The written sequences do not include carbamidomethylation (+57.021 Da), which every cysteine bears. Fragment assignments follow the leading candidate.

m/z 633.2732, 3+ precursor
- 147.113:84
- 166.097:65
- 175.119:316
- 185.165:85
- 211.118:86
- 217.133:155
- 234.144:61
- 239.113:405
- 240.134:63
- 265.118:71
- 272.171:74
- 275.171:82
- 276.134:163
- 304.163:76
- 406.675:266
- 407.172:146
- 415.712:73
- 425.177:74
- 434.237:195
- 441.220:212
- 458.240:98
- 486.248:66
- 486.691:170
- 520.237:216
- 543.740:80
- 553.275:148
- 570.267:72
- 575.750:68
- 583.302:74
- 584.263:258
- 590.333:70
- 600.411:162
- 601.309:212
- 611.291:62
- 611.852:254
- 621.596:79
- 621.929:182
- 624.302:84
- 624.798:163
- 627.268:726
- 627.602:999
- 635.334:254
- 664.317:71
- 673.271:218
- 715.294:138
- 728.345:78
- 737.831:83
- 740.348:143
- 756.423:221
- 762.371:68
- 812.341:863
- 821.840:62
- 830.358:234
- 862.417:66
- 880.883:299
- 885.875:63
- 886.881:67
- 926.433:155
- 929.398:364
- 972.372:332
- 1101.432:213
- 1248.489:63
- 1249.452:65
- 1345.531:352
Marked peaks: 175.12 y(1) | 304.16 y(2) | 441.22 y(3) | 715.29 y(5) | 812.34 y(6) | 406.68 y(6)²⁺ | 972.37 y(7) | 486.69 y(7)²⁺ | 1101.43 y(8) | 1248.49 y(9) | 1345.53 y(10) | 673.27 y(10)²⁺ | 830.36 y(13)²⁺ | 880.88 y(14)²⁺ | 239.11 b(2) | 425.18 b(4) | 553.28 b(5) | 926.43 b(8) | 543.74 b(9)²⁺ | 821.84 y(13)-NH3²⁺ | 407.17 b(4)-H2O | 211.12 a(2) | 627.27 p-H2O³⁺ | 627.60 p-NH3³⁺
Best candidate: HTGEKPFECPNCHER
Match probability: 0.99
Formula: C78H116N26O26S2; Share of listed intensity explained: 58%; Cleavages seen: 12 of 14; From protein: Zinc finger protein 131 (ZNF131, P52739); Species: Homo sapiens; Measured neutral mass: 1896.798 Da; Residues the ladder does not order: G3-E4, N11-C12

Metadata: Sample species: Homo sapiens. The sample: strain: K562; treatment: none (nuclear proteome); extract: nuclear extract, FASP digest; method: label-free, SAX fractionation; fraction: SAX pH 11. The proteins were cleaved with trypsin. Fragmentation mode: HCD.